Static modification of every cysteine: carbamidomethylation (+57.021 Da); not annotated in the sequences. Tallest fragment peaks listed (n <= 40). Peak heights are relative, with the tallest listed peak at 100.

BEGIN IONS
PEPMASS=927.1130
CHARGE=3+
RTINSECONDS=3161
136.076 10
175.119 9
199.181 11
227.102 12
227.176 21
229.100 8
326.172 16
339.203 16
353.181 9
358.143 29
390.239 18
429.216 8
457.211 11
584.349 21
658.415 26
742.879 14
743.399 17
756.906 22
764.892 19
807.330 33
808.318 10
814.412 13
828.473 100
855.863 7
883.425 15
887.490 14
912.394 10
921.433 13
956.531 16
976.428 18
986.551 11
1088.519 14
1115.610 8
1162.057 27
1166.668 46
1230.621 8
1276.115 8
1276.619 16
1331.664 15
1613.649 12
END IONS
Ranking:
  MPEVFSSHESSHEEPLQPFPQLAR | high
Calculated mass: 2778.3072 Da | Precursor error: +3.6 ppm | Share of listed intensity explained: 66% | Protein: Protein phosphatase Slingshot homolog 3 (SSH3, Q8TE77) | Protein positions: 559-582 | Species: Homo sapiens
Annotation: 175.119 -> y1; 584.349 -> y5; 828.473 -> y7; 956.531 -> y8; 1166.668 -> y10; 1088.519 -> y19++; 1162.057 -> y20++; 1276.115 -> y22++; 883.425 -> y23+++; 229.100 -> b2; 358.143 -> b3; 457.211 -> b4; 1613.649 -> b14; 807.330 -> b14++; 855.863 -> b15++; 912.394 -> b16++; 976.428 -> b17++; 429.216 -> a4; 921.433 -> precursor-NH3+++; 227.102 -> int(PE); 326.172 -> int(PEV); 339.203 -> int(PLQ); 1276.619 -> y22++ isotope

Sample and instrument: The biological source of the sample is Homo sapiens. Fragmentation by HCD.